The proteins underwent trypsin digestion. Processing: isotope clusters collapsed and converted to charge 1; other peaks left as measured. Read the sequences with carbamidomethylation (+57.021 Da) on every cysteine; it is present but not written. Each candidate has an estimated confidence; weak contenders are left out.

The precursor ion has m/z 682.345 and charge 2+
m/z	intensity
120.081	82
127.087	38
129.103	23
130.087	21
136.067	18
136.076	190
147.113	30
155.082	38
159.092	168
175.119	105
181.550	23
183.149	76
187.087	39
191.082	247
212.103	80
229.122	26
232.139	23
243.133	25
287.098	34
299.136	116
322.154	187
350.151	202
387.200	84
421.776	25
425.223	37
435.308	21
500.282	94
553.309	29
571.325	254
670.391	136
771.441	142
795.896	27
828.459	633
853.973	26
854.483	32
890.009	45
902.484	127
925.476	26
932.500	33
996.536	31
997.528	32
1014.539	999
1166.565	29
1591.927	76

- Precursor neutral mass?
  A neutral mass of 1362.675 Da follows from (m/z − 1.00728) × 2.

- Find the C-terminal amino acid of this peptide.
  Arginine (R).

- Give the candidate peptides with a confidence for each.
  YWWGTGILPDR (99%)

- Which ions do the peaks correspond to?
  136.08 [imm(Y)], 159.09 [imm(W)], 175.12 [y1], 322.15 [a2], 350.15 [b2], 387.20 [y3], 500.28 [y4], 670.39 [y6], 771.44 [y7], 828.46 [y8], 996.54 [y9-18], 1014.54 [y9]

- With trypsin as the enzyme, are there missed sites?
  No, none.

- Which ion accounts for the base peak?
  The peak at m/z 1014.539 is the ion y9, which here means the last 9 residues (WGTGILPDR), charge 1+.

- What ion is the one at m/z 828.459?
  The peak at m/z 828.459 belongs to y8, i.e. the last 8 residues (GTGILPDR), charge 1+.

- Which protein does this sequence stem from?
  Inactive pancreatic lipase-related protein 1-like isoform X1 (LOC113497303, A0A7E5VWW1, Trichoplusia ni), residues 28 to 38; the same sequence is also encoded elsewhere (other genes: 1).